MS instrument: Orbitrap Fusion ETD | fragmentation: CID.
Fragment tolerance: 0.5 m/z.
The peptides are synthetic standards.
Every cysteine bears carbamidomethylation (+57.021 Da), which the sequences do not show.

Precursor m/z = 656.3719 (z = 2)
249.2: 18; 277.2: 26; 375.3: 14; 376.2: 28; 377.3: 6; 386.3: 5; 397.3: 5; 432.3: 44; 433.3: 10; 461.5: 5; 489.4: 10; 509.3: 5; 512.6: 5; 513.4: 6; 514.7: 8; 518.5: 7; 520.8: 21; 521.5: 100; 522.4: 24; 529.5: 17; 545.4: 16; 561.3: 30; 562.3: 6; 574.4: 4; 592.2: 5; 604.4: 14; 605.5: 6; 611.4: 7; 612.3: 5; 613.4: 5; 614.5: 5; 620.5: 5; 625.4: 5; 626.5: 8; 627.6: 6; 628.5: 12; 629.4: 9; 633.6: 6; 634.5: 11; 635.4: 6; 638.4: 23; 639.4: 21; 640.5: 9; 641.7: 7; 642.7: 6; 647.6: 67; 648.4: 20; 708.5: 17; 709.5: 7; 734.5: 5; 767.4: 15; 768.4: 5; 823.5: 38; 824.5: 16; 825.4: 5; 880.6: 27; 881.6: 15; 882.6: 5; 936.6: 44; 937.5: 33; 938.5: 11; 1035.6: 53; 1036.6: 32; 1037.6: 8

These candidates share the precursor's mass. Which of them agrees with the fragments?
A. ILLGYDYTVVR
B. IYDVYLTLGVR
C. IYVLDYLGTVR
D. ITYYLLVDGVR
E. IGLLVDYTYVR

The answer is IYVLDYLGTVR, option C.

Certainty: confident
Marked peaks: y3 (375.3), y4 (432.3), y5 (545.4), y6 (708.5), y7 (823.5), y8 (936.6), y9 (1035.6), y9++ (518.5), b2 (277.2), b3 (376.2), b4 (489.4), b5 (604.4), b6 (767.4), b7 (880.6), a2 (249.2), a4 (461.5), parent-H2O++ (647.6), b3 M+1 (377.3), y4 M+1 (433.3), b5 M+1 (605.5), y6 M+1 (709.5), b6 M+1 (768.4), y7 M+1 (824.5), b7 M+1 (881.6), y9 M+1 (1036.6)